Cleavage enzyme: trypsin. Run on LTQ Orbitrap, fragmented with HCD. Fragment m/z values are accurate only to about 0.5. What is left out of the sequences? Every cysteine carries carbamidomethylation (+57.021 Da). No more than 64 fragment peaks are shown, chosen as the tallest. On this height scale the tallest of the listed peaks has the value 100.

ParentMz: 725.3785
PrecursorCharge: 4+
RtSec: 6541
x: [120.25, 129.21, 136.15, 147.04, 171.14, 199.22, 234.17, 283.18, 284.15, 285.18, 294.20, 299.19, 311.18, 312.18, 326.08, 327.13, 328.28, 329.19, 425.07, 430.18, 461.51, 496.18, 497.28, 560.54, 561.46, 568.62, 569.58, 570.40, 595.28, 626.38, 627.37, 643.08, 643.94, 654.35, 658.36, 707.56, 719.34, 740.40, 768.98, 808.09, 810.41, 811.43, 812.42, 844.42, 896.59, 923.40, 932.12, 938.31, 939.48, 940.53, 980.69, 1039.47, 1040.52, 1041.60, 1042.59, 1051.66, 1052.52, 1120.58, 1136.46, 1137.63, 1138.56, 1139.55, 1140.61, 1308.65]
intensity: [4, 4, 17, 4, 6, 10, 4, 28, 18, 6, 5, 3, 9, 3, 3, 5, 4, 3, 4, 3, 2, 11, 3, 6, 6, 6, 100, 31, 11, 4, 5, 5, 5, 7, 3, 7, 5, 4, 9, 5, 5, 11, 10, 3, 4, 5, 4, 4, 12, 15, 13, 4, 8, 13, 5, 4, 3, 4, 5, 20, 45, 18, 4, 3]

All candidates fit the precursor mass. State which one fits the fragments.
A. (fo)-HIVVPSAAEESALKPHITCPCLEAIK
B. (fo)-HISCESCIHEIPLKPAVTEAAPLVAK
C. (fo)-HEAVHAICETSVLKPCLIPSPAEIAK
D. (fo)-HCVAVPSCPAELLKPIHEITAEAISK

It's D: (fo)-HCVAVPSCPAELLKPIHEITAEAISK.

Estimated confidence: highly likely
Ions assigned: y_1 (147.04), y_2 (234.17), b_2 (326.08), b_3 (425.07), b_4 (496.18), b_4 isotope (497.28), b_5 (595.28), y_7 (719.34), y_21^3 (768.98), b_15^2 (844.42), y_16^2 (896.59), y_17^2 (932.12), b_8 (939.48), y_18^2 (980.69), y_12 (1308.65)